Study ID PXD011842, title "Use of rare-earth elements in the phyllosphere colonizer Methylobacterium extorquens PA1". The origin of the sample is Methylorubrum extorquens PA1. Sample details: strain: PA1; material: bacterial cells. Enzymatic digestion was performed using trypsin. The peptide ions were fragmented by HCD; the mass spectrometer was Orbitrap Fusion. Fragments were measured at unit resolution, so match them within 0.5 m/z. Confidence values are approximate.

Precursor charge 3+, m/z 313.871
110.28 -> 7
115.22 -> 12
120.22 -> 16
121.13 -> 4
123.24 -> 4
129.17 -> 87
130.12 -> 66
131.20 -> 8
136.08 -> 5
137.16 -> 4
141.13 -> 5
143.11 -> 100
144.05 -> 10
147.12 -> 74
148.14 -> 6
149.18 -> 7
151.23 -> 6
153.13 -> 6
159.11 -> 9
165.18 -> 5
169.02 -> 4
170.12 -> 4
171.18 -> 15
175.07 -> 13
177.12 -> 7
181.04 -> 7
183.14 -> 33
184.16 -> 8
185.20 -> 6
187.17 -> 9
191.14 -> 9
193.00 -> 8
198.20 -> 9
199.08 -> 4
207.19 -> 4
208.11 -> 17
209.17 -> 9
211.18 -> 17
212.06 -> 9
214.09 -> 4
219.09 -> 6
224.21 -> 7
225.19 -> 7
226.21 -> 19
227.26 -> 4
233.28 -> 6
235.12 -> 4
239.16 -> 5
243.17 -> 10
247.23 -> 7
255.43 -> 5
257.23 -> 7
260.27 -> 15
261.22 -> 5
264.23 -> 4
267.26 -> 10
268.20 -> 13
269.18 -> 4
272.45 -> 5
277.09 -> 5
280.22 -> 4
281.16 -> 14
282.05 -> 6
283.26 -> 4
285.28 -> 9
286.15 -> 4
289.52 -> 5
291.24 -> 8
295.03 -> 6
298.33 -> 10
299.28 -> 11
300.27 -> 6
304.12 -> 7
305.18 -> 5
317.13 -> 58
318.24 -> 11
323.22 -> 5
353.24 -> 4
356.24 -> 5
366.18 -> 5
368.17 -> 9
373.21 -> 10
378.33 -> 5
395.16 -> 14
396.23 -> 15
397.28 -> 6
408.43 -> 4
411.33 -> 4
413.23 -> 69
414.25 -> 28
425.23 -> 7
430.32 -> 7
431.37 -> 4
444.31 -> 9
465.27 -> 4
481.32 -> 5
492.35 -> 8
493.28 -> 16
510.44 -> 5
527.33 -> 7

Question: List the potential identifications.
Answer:
1. GIKNPIGLK (99%)

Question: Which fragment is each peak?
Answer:
129.17  y1-H2O+
143.11  a2+
147.12  y1+
171.18  b2+
243.17  y2-NH3+
260.27  y2+
299.28  b3+
317.13  y3+
413.23  b4+
430.32  y4+
492.35  b5-H2O+

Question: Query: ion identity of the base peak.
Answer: The annotation at m/z 143.11 is a2+, which stands for the first 2 residues (GI), charge 1+, minus CO.

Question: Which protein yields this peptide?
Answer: Phospho-2-dehydro-3-deoxyheptonate aldolase (KEC54_11455, A0AAX3WPV1), residues 283 to 291; it is shared, with other genes numbering 2.

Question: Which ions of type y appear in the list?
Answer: y1, y2, y3 and y4.

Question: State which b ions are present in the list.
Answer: b2, b3 and b4.